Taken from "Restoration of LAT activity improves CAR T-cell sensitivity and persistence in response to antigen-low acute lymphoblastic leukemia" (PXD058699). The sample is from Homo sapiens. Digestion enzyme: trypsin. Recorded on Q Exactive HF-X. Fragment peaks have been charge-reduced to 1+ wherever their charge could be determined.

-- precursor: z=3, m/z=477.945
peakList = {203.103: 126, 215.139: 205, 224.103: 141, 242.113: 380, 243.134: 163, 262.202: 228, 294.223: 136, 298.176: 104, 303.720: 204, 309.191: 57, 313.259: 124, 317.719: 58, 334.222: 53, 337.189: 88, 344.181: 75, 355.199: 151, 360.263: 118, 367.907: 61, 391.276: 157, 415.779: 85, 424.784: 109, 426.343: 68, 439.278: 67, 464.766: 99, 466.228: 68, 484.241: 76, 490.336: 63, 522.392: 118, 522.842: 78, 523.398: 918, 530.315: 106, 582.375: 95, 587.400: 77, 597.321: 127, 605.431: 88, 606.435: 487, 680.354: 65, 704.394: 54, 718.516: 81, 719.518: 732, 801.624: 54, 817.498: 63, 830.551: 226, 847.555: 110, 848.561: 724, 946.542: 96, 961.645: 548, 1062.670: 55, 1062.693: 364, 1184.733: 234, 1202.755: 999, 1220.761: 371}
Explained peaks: 523.40 = y_4, 719.52 = y_6-H3PO4, 848.56 = y_7-H3PO4, 961.65 = y_8-H3PO4, 606.44 = y_5-H3PO4, 1220.76 = y_11-H3PO4, 1062.69 = y_9-H3PO4, 262.20 = y_4^2+, 215.14 = int TL, 303.72 = y_5-H3PO4^2+, 243.13 = int LE, 355.20 = b_4-H2O, 597.32 = b_6-H2O, 203.10 = int TT, 313.26 = y_2, 360.26 = y_6-H3PO4^2+, 424.78 = y_7-H3PO4^2+, 530.32 = y_8^2+, 464.77 = y_7-H2O^2+, 946.54 = y_7, 582.38 = y_10-H3PO4^2+, 344.18 = int TLE, 426.34 = y_3, 817.50 = y_6
Sequences that fit:
- LGTTLELT[Phospho]PLR[Label:13C(6)]K[Label:2H(4)] | secure, 99%
Molecular formula: C54[13C]6H105[2H]4N16O21P
Theoretical neutral mass: 1430.8143 Da
Matched intensity: 62%
Protein: Transcription factor HIVEP3 (HIVEP3, Q5T1R4)
Species: Homo sapiens
Residues the ladder does not order: L1-T4, L7-T8, R11-K12